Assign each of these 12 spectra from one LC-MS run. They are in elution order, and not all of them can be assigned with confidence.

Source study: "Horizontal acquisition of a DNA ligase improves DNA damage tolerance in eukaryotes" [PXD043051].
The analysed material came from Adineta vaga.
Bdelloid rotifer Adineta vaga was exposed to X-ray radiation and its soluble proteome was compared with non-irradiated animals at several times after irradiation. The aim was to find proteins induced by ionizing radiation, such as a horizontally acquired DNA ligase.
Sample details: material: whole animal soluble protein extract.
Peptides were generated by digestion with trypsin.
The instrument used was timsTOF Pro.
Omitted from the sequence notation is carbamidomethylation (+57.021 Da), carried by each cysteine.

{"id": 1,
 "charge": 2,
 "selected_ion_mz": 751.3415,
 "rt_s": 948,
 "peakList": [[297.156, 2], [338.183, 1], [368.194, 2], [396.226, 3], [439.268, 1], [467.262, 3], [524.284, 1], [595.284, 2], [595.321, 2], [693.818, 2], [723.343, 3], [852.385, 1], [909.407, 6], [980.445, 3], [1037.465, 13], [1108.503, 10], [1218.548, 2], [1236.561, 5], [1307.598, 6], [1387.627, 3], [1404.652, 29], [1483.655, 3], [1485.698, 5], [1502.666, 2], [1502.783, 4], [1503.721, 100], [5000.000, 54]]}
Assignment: QETMGLNEGETHR
P(correct): 0.60
Peak annotations: no ion series assigned

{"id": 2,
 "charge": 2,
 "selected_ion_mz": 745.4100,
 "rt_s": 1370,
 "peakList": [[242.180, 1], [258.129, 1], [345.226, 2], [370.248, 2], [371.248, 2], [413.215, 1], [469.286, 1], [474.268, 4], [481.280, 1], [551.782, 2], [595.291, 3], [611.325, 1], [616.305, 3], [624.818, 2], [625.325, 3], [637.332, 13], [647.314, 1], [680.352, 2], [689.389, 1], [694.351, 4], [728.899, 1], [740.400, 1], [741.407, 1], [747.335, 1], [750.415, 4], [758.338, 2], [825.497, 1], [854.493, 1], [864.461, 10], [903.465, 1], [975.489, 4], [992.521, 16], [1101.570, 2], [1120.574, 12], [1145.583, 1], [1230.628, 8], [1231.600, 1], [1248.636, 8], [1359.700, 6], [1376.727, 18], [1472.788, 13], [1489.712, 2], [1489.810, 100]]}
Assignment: LKQQQNLYEAVR
P(correct): 0.99
Modified residues: none
Calculated monoisotopic mass: 1488.8049 Da
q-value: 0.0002
Peak annotations: 345.226 (y3); 474.268 (y4); 637.332 (y5); 750.415 (y6); 864.461 (y7); 992.521 (y8); 1120.574 (y9); 1248.636 (y10); 624.818 (y10^2); 1376.727 (y11); 370.248 (b3); 740.400 (b6); 1145.583 (b9); 975.489 (y8-NH3); 551.782 (y9-H2O^2); 1230.628 (y10-H2O); 1231.600 (y10-NH3); 616.305 (y10-NH3^2); 1359.700 (y11-NH3); 680.352 (y11-NH3^2); 481.280 (b4-NH3); 1489.810 (precursor)

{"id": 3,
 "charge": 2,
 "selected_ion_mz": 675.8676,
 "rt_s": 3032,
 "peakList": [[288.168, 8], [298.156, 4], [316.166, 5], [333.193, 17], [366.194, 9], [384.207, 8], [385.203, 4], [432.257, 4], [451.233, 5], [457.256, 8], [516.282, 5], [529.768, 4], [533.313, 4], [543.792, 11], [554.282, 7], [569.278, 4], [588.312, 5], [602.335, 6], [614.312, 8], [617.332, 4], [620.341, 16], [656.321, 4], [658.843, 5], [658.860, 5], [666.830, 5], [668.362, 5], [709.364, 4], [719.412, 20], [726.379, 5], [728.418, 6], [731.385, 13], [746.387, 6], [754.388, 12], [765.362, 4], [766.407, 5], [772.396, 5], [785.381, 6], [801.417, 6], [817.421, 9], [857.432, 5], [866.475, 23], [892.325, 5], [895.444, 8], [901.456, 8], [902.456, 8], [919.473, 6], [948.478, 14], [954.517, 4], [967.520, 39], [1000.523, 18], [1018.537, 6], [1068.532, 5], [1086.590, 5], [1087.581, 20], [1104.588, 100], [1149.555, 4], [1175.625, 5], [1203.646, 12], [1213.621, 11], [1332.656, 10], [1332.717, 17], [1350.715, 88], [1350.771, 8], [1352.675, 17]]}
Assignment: FVHTFVSTVWK
P(correct): 0.99
Modified residues: none
Calculated monoisotopic mass: 1349.7132 Da
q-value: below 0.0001
Peak annotations: 333.193 (y2); 432.257 (y3); 533.313 (y4); 620.341 (y5); 719.412 (y6); 866.475 (y7); 967.520 (y8); 1104.588 (y9); 1203.646 (y10); 602.335 (y10^2); 384.207 (b3); 731.385 (b6); 366.194 (b6^2); 919.473 (b8); 1018.537 (b9); 316.166 (y2-NH3); 516.282 (y4-NH3); 1086.590 (y9-H2O); 543.792 (y9-H2O^2); 614.312 (b5-H2O); 901.456 (b8-H2O); 451.233 (b8-H2O^2); 1000.523 (b9-H2O); 1350.715 (precursor); 902.456 (b8-H2O isotope)

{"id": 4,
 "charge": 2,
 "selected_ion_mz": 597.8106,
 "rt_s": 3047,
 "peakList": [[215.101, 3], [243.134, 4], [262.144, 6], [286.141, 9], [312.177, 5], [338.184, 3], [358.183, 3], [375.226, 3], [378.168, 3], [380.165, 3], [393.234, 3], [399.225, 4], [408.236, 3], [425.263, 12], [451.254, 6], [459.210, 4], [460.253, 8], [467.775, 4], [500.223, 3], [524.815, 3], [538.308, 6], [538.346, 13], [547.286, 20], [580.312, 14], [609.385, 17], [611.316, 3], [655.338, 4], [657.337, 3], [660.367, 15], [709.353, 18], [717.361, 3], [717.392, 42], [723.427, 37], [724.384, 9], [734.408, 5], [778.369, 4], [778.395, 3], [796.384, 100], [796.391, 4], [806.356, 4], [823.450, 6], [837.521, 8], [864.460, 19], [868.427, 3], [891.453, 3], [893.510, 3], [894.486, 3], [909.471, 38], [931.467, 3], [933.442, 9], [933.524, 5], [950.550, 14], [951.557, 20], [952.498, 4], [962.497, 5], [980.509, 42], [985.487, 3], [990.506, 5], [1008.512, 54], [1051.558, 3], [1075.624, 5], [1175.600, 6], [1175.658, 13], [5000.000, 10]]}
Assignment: DVALSEELYR
P(correct): 0.90
Modified residues: none
Calculated monoisotopic mass: 1193.5928 Da
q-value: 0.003
Peak annotations: 338.184 (y2); 580.312 (y4); 709.353 (y5); 796.384 (y6); 909.471 (y7); 980.509 (y8); 215.101 (b2); 286.141 (b3); 399.225 (b4); 778.369 (y6-H2O); 891.453 (y7-H2O); 962.497 (y8-H2O); 459.210 (int. LSEE)

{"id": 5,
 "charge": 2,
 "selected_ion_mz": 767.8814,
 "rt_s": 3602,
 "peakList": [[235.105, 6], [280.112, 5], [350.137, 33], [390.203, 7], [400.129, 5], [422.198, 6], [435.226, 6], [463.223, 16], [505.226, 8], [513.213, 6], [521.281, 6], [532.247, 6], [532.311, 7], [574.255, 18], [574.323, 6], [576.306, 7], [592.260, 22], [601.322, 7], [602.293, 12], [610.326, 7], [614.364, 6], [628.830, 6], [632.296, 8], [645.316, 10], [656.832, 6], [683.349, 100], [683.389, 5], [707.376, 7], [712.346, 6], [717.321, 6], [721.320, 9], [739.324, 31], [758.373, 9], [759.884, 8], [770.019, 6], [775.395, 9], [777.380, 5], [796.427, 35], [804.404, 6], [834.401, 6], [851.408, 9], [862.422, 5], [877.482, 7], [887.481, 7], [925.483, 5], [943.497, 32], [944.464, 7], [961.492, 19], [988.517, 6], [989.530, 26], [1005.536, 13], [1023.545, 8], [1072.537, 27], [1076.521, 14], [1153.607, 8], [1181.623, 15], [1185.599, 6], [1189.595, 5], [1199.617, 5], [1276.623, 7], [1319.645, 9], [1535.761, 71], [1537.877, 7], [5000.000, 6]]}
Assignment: SFDLEFIPTSNHK
P(correct): 0.99
Modified residues: none
Calculated monoisotopic mass: 1533.7464 Da
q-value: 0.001
Peak annotations: 683.349 (y6); 796.427 (y7); 943.497 (y8); 1072.537 (y9); 235.105 (b2); 350.137 (b3); 463.223 (b4); 592.260 (b5); 739.324 (b6); 390.203 (y7-NH3^2); 925.483 (y8-H2O); 574.255 (b5-H2O); 721.320 (b6-H2O); 834.401 (b7-H2O); 435.226 (a4); 505.226 (int. FDLE)

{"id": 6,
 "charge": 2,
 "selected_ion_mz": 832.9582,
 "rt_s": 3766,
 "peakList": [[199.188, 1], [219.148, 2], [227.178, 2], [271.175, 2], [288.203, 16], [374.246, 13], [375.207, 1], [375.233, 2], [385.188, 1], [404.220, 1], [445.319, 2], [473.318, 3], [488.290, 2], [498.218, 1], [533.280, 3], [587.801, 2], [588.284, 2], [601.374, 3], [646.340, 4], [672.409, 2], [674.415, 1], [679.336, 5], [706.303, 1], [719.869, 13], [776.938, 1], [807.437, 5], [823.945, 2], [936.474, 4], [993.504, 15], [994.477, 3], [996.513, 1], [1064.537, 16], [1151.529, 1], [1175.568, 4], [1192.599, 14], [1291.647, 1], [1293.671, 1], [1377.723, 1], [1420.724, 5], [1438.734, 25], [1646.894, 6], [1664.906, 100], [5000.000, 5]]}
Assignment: LIFVQAGEKFEDLR
P(correct): 0.99
Modified residues: none
Calculated monoisotopic mass: 1663.8934 Da
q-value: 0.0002
Protein: Uncharacterized protein (XAT740_LOCUS37868, A0A815QX48)
Peak annotations: 288.203 (y2); 679.336 (y5); 807.437 (y6); 936.474 (y7); 993.504 (y8); 1064.537 (y9); 1192.599 (y10); 1291.647 (y11); 646.340 (y11^2); 1438.734 (y12); 719.869 (y12^2); 227.178 (b2); 374.246 (b3); 473.318 (b4); 601.374 (b5); 672.409 (b6); 1377.723 (b12); 271.175 (y2-NH3); 1175.568 (y10-NH3); 587.801 (y10-H2O^2); 588.284 (y10-NH3^2); 1420.724 (y12-H2O); 445.319 (a4); 823.945 (precursor-H2O^2); 1664.906 (precursor); 488.290 (int. IFVQ)

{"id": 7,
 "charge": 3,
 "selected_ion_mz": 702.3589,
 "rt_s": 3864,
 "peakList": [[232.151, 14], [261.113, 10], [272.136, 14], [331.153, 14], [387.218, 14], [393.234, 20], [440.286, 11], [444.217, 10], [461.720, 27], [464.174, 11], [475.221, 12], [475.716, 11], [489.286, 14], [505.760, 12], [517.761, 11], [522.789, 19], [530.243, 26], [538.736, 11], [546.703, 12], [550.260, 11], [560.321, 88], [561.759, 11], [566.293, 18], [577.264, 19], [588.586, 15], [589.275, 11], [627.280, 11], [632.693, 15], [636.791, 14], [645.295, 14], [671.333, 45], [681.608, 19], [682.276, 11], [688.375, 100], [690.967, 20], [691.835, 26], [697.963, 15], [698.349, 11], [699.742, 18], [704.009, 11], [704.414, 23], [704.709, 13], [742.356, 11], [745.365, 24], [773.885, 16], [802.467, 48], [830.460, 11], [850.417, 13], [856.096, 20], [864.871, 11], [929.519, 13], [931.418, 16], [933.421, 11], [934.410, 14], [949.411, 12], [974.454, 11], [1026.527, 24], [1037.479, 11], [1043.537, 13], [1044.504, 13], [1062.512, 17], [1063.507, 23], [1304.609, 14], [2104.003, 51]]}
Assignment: EKVEDSNFLNQLQATVNR
P(correct): 0.90
Modified residues: none
Calculated monoisotopic mass: 2104.0549 Da
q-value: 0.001
Peak annotations: 489.286 (y4); 560.321 (y5); 688.375 (y6); 929.519 (y8); 949.411 (b8); 475.221 (b8^2); 1062.512 (b9); 1304.609 (b11); 272.136 (y2-NH3); 1026.527 (y9-NH3); 931.418 (b8-H2O); 1044.504 (b9-H2O); 850.417 (b15-H2O^2)

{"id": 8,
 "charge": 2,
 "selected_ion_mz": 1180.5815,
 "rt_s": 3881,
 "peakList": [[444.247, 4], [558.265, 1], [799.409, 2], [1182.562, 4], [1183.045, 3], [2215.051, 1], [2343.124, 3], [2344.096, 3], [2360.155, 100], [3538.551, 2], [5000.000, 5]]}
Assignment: WKNEQLSVQNILSCTDPEAK
P(correct): 0.60
Peak annotations: 444.247 (y4); 558.265 (b4); 799.409 (b6); 2360.155 (precursor)

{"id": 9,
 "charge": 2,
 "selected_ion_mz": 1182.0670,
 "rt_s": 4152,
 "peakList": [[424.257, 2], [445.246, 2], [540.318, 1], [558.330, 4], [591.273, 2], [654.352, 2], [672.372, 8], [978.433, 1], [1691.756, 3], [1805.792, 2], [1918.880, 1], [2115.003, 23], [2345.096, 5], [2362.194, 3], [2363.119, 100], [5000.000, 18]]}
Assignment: TFPVINPSTGEEICQVEEGTR
P(correct): 0.90
Modified residues: only the fixed ones
Calculated monoisotopic mass: 2362.1111 Da
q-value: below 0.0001
Peak annotations: 591.273 (y5); 978.433 (y8); 1691.756 (y15); 1805.792 (y16); 1918.880 (y17); 2115.003 (y19); 445.246 (b4); 558.330 (b5); 672.372 (b6); 540.318 (b5-H2O); 2363.119 (precursor); 424.257 (int. PVIN)

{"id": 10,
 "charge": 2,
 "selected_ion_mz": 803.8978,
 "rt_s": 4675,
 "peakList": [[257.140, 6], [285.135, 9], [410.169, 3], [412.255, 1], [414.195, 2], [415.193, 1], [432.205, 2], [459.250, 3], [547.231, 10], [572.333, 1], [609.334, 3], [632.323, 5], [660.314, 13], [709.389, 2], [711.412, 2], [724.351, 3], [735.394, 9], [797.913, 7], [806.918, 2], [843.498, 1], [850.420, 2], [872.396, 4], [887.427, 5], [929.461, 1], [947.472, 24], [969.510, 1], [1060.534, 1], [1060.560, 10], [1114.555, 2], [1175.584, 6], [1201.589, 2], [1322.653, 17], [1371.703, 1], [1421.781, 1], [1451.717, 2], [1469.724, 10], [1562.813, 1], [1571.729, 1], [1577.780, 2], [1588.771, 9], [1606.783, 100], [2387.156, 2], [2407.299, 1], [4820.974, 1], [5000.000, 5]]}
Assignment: HFFDLPDYLHFR
P(correct): 0.99
Modified residues: none
Calculated monoisotopic mass: 1605.7728 Da
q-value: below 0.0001
Peak annotations: 459.250 (y3); 572.333 (y4); 735.394 (y5); 850.420 (y6); 947.472 (y7); 1060.560 (y8); 1175.584 (y9); 1322.653 (y10); 1469.724 (y11); 285.135 (b2); 432.205 (b3); 547.231 (b4); 660.314 (b5); 872.396 (b7); 929.461 (y7-H2O); 1451.717 (y11-H2O); 414.195 (b3-H2O); 257.140 (a2); 632.323 (a5); 1606.783 (precursor); 410.169 (int. FFD)

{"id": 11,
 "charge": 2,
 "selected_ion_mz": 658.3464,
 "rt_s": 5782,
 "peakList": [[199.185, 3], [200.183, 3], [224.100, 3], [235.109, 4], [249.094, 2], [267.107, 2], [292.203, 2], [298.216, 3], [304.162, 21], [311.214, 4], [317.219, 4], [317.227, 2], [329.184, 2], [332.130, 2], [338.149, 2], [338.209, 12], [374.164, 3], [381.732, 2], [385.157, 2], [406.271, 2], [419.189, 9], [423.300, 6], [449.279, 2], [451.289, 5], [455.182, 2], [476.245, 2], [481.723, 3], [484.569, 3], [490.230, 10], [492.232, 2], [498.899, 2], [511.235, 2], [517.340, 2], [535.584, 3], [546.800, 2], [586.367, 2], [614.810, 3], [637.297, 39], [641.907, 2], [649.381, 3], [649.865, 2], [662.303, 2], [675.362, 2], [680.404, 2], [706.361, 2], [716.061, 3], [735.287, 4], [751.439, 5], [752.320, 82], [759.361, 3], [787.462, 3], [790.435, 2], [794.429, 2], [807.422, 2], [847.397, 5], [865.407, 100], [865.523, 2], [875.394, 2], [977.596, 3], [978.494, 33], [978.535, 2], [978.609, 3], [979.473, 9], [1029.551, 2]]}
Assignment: [-17.0265]-QIIILDFADER
P(correct): 0.99
Modified residues: cyclisation to pyroglutamate on the N-terminus
Calculated monoisotopic mass: 1314.6820 Da
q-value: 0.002
Peak annotations: 304.162 (y2); 419.189 (y3); 490.230 (y4); 637.297 (y5); 752.320 (y6); 865.407 (y7); 978.494 (y8); 338.209 (b3); 451.289 (b4); 735.287 (y6-NH3); 847.397 (y7-H2O); 423.300 (a4)

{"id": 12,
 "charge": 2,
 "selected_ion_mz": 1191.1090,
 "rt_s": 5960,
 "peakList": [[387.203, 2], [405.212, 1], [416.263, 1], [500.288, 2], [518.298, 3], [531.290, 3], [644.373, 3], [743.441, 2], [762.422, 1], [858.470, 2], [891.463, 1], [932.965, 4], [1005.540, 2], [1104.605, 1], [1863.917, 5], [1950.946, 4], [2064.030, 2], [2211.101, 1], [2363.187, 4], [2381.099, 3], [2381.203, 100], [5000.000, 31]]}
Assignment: IGFLSPFEEQEVFDVIDQLR
P(correct): 0.99
Modified residues: none
Calculated monoisotopic mass: 2380.1951 Da
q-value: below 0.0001
Protein: PWWP domain-containing protein (EDS130_LOCUS5897, A0A813U1H0)
Peak annotations: 416.263 (y3); 531.290 (y4); 644.373 (y5); 743.441 (y6); 858.470 (y7); 1005.540 (y8); 1104.605 (y9); 1863.917 (y15); 1950.946 (y16); 2064.030 (y17); 2211.101 (y18); 518.298 (b5); 762.422 (b7); 891.463 (b8); 500.288 (b5-H2O); 2381.203 (precursor)